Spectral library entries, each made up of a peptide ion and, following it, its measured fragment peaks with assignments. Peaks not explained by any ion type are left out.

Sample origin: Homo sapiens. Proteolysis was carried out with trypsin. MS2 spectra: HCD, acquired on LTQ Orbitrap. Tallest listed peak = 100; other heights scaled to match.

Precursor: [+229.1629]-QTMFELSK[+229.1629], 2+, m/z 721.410
<pre>
120.08 (8) <immonium F>
230.17 (100) <cleaved tag>
330.23 (11) <a_1>
358.23 (20) <b_1>
376.28 (23) <y_1>
431.28 (3) <a_2>
459.28 (11) <b_2>
463.31 (12) <y_2>
562.32 (3) <a_3>
576.39 (10) <y_3>
590.32 (10) <b_3>
705.43 (5) <y_4>
709.39 (3) <a_4>
712.40 (2) <precursor-H2O++>
712.90 (4) <precursor-NH3++>
737.39 (7) <b_4>
838.43 (4) <a_5>
852.50 (6) <y_5>
866.43 (15) <b_5>
979.51 (4) <b_6>
983.55 (3) <y_6>
1084.59 (7) <y_7>
</pre>
P(correct): 99%

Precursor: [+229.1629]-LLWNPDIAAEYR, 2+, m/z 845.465
<pre>
112.09 (5) <immonium R-NH3>
115.09 (4) <internal AA-CO>
136.08 (15) <immonium Y>
143.08 (3) <internal AA>
158.09 (10) <y_1-NH3>
159.09 (6) <immonium W>
175.12 (28) <y_1>
212.10 (5) <internal NP>
213.09 (16) <internal PD>
230.17 (100) <cleaved tag>
301.13 (3) <internal WN>
315.26 (29) <a_1>
321.16 (11) <y_2-NH3>
326.17 (6) <internal PDI>
327.13 (3) <internal NPD>
338.18 (37) <y_2>
343.25 (55) <b_1>
397.21 (5) <internal PDIA>
428.34 (8) <a_2>
456.34 (39) <b_2>
467.23 (2) <y_3>
468.25 (3) <internal PDIAA>
521.24 (2) <y_4-NH3>
538.26 (3) <y_4>
609.30 (4) <y_5>
614.42 (7) <a_3>
642.42 (14) <b_3>
722.38 (40) <y_6>
728.46 (5) <a_4>
756.46 (25) <b_4>
820.38 (3) <y_7-NH3>
837.42 (3) <y_7>
934.46 (20) <y_8>
968.54 (19) <b_6>
1031.48 (4) <y_9-NH3>
1048.51 (10) <y_9>
1081.63 (4) <b_7>
1234.59 (15) <y_10>
1347.67 (14) <y_11>
</pre>
P(correct): 99%

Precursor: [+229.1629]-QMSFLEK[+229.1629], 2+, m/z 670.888
<pre>
120.08 (9) <immonium F>
230.17 (100) <cleaved tag>
330.23 (12) <a_1>
358.23 (20) <b_1>
376.28 (37) <y_1>
461.27 (4) <a_2>
487.31 (3) <y_2-H2O>
489.27 (9) <b_2>
505.32 (8) <y_2>
548.31 (3) <a_3>
576.30 (11) <b_3>
618.40 (6) <y_3>
695.38 (4) <a_4>
723.37 (9) <b_4>
765.47 (5) <y_4>
808.46 (3) <a_5>
836.46 (7) <b_5>
852.50 (6) <y_5>
965.50 (7) <b_6>
983.54 (8) <y_6>
</pre>
P(correct): 99%

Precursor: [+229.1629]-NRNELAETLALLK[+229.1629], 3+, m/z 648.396
<pre>
157.13 (14) <internal LA-CO>
185.13 (12) <internal LA>
187.14 (9) <internal TL-CO>
201.09 (5) <internal AE>
215.14 (7) <internal TL>
230.17 (61) <cleaved tag>
372.20 (43) <b_4++>
376.28 (97) <y_1>
420.23 (5) <b_5-NH3++>
428.75 (13) <b_5++>
464.26 (27) <b_6++>
489.36 (100) <y_2>
528.79 (84) <b_7++>
570.31 (50) <b_8-H2O++>
579.31 (55) <b_8++>
602.44 (50) <y_3>
626.85 (15) <b_9-H2O++>
635.85 (36) <b_9++>
671.37 (36) <b_10++>
673.48 (65) <y_4>
726.37 (26) <b_4-NH3>
743.40 (12) <b_4>
786.56 (19) <y_5>
839.46 (15) <b_5-NH3>
856.49 (5) <b_5>
887.62 (10) <y_6>
899.53 (5) <a_6>
910.49 (11) <b_6-NH3>
927.52 (7) <b_6>
1028.57 (7) <a_7>
1039.54 (7) <b_7-NH3>
1056.56 (19) <b_7>
1129.62 (8) <a_8>
1139.60 (8) <b_8-H2O>
1140.59 (9) <b_8-NH3>
1157.61 (15) <b_8>
1313.74 (6) <a_10>
1341.74 (5) <b_10>
1342.73 (6) <b_10 iso1>
</pre>
P(correct): 99%

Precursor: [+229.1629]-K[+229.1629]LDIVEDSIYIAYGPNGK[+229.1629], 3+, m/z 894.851
<pre>
136.08 (35) <immonium Y>
155.08 (3) <internal GP>
201.12 (4) <internal SI>
230.17 (55) <cleaved tag>
249.16 (8) <internal IY-CO>
277.16 (7) <internal IY>
314.19 (4) <y_4-NH3++>
322.70 (9) <y_4++>
376.28 (19) <y_1>
408.27 (51) <b_3++>
433.30 (22) <y_2>
464.82 (14) <b_4++>
514.35 (19) <b_5++>
530.32 (5) <y_3-NH3>
547.34 (14) <y_3>
578.87 (14) <b_6++>
587.43 (7) <b_1>
636.39 (87) <b_7++>
644.39 (35) <y_4>
670.90 (53) <b_8-H2O++>
679.90 (100) <b_8++>
684.39 (4) <y_5-NH3>
701.41 (56) <y_5>
727.44 (27) <b_9-H2O++>
736.44 (24) <b_9++>
815.54 (17) <b_3>
817.97 (13) <b_10++>
847.46 (4) <y_6-NH3>
864.48 (26) <y_6>
928.62 (6) <b_4>
935.52 (24) <y_7>
1027.69 (8) <b_5>
1048.60 (7) <y_8>
1156.74 (4) <b_6>
1211.66 (4) <y_9>
1271.76 (11) <b_7>
1340.78 (6) <b_8-H2O>
1358.80 (13) <b_8>
1471.88 (5) <b_9>
1634.95 (3) <b_10>
</pre>
P(correct): 99%

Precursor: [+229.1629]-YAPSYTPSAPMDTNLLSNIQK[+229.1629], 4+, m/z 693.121
<pre>
136.08 (74) <immonium Y>
157.10 (7) <internal PS-CO>
167.08 (28) <internal PS-H2O>
185.09 (9) <internal PS>
201.11 (10) <internal PM-CO>
202.08 (8) <internal SN>
229.10 (7) <internal PM>
230.17 (69) <cleaved tag>
344.13 (23) <internal PMD>
376.28 (71) <y_1>
393.23 (23) <b_1>
436.28 (8) <a_2>
445.18 (7) <internal PMDT>
464.27 (53) <b_2>
486.33 (8) <y_2-H2O>
487.31 (23) <y_2-NH3>
504.34 (100) <y_2>
559.22 (12) <internal PMDTN>
617.42 (19) <y_3>
630.35 (23) <b_4-H2O>
648.36 (51) <b_4>
672.30 (12) <internal PMDTNL>
731.46 (15) <y_4>
783.42 (23) <a_5>
793.41 (7) <b_5-H2O>
801.47 (9) <y_5-NH3>
811.42 (44) <b_5>
818.49 (36) <y_5>
884.47 (8) <a_6>
894.46 (8) <b_6-H2O>
912.47 (39) <b_6>
931.58 (15) <y_6>
1167.59 (7) <b_9>
</pre>
P(correct): 99%